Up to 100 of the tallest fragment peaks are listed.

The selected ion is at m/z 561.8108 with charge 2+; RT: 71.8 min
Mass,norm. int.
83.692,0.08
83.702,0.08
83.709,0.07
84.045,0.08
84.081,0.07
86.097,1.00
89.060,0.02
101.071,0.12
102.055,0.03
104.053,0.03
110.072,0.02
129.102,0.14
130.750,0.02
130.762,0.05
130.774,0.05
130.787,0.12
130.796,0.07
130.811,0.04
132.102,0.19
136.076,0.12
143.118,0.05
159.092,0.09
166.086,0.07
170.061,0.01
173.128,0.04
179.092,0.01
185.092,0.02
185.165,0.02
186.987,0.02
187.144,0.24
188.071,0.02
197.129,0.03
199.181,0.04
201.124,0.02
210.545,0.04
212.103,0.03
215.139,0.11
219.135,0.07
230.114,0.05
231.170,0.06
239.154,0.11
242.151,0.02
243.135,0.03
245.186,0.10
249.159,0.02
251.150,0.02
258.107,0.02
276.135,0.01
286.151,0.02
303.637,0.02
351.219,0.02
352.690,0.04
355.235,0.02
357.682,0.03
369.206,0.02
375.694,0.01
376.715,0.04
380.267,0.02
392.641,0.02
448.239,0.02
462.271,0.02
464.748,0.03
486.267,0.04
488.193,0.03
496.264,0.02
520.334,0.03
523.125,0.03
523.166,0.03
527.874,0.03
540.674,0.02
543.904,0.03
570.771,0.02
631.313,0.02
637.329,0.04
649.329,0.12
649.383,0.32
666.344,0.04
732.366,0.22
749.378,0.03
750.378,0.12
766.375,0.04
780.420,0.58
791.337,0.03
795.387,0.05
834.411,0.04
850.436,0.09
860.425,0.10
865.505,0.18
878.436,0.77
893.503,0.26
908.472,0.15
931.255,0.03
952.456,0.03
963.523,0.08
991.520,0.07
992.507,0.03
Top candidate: ERLSYTQLL (prob. 0.99)
PTMs: none | Molecular formula: C50H83N13O16 | Theoretical neutral mass: 1121.6081 Da | Mass error: -0.9 ppm | Matched intensity: 42% | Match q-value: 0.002 | Protein match: Plectin (PLEC, Q15149) | Position in protein: 3990-3998 | Order not fixed by the main ion series: E1-R2, L3-S4
Identified fragments:
84.05: immonium E-H2O
86.10: immonium L/I
101.07: immonium Q
102.06: a(1)
132.10: y(1)
136.08: immonium Y
245.19: y(2)
286.15: b(2)
355.24: y(3)-H2O
375.69: b(6)^2
486.27: b(4)
496.26: b(8)^2
649.33: b(5)
732.37: b(6)-H2O
750.38: b(6)
850.44: a(7)
860.43: b(7)-H2O
878.44: b(7)
963.52: a(8)
991.52: b(8)

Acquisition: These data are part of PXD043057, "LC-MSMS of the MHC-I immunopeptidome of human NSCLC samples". The sample analysed here came from Homo sapiens. Sample conditions: material: lung tumor tissue; clinical group: non-small cell lung carcinoma; extract: MHC class I immunoprecipitation (W6/32), eluted peptides. Undigested sample; no protease applied. Instrument = orbitrap.